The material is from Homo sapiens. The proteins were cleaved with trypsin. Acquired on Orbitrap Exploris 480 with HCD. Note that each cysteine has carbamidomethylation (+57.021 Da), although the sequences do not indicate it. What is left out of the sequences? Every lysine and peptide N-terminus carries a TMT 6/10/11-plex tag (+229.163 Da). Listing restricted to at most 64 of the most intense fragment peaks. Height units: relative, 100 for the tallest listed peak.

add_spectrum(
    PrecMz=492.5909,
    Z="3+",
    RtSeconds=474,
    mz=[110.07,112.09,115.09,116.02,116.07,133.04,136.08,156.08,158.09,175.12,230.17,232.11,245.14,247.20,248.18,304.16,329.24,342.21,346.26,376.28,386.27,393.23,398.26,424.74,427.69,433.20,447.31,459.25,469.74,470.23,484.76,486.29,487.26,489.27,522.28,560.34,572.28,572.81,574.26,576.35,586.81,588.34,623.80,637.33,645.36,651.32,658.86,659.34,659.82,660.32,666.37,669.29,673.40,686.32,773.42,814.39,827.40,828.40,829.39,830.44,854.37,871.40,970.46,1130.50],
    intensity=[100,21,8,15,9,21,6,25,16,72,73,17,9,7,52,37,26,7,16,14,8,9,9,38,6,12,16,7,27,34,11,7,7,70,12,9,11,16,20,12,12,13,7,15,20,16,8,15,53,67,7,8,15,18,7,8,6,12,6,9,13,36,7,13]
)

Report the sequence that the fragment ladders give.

The precursor ion (m/z 492.5909, charge 3+) has a neutral mass of 1474.751 Da.

Reading from the C-terminal end, the y series starts at water plus a proton (19.018):
y1 175.12: +156.10 = R
y2 304.16: +129.04 = E
y3 433.20: +129.04 = E
Gap between the last y ion and the whole peptide (MH+): 1042.56 = residues not identified by this step

b series from the N-terminal end, starting value H+ (1.007):
b1 329.24: +328.23 = V with the terminal +229.16
b2 489.27: +160.03 = C(+57.02)
b3 588.34: +99.07 = V
b4 645.36: +57.02 = G
b5 773.42: +128.06 = Q

b 773.42 plus y 433.20 differs from the neutral mass plus two protons by 270.15 = a mass that would fit N + R

Result: VCVGQ(270.15 Da)EER, incomplete where a mass is shown.

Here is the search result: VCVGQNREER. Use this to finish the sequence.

NR accounts for the 270.15 gap (calc. 270.144).
The peptide's calculated mass is 1474.751 Da.

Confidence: 0.99
Fragment ions:
whole tag	230.17
y1	175.12
b2	489.27
y2	304.16
y7-NH3	871.40
b1	329.24
Imm-R-NH3	112.09
Imm-C(cam)	133.04
y9 2+	574.26
b4	645.36
y5-NH3	686.32
b9 2+	651.32
y1-NH3	158.09
b3	588.34
y9-NH3	1130.50
b7 2+	522.28
b8 2+	586.81
y3	433.20
y4-NH3	572.28
a3	560.34
b5	773.42